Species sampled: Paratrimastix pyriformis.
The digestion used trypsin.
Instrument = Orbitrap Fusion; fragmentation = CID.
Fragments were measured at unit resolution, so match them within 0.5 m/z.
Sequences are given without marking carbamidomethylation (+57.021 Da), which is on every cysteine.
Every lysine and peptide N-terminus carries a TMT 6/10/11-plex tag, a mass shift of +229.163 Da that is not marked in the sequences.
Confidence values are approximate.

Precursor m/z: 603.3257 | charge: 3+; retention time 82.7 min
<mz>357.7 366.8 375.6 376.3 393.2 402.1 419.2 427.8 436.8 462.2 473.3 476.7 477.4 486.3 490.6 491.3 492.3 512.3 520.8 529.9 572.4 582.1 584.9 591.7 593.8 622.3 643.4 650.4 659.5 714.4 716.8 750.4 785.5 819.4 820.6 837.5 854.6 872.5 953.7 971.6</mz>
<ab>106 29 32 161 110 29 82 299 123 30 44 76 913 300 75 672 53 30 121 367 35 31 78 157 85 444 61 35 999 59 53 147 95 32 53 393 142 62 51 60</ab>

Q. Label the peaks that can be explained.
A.
- y1, 376.3
- y2, 491.3
- y3, 622.3
- y4, 750.4
- y5, 837.5
- y5 2+, 419.2
- y7 2+, 512.3
- b4, 572.4
- b5, 643.4
- b6, 714.4
- b6 2+, 357.7
- b7, 785.5
- b7 2+, 393.2
- b8, 872.5
- b8 2+, 436.8
- b9, 971.6
- b9 2+, 486.3
- b10 2+, 529.9
- b11 2+, 593.8
- b12 2+, 659.5
- y5-H2O, 819.4
- b8-H2O, 854.6
- b8-H2O 2+, 427.8
- b9-H2O 2+, 477.4
- b10-H2O 2+, 520.8
- b11-H2O 2+, 584.9
- b12-H2O 2+, 650.4
- y2 13C, 492.3

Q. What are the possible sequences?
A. EAAAAAASVSQMDK
ID confidence: high, 99%

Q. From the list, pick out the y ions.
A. y1, y2, y3, y4, y5 and y7.

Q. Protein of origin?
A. Single-stranded TG1-3 DNA-binding protein (PAPYR_3937, A0ABQ8UKZ5), residues 51 to 64.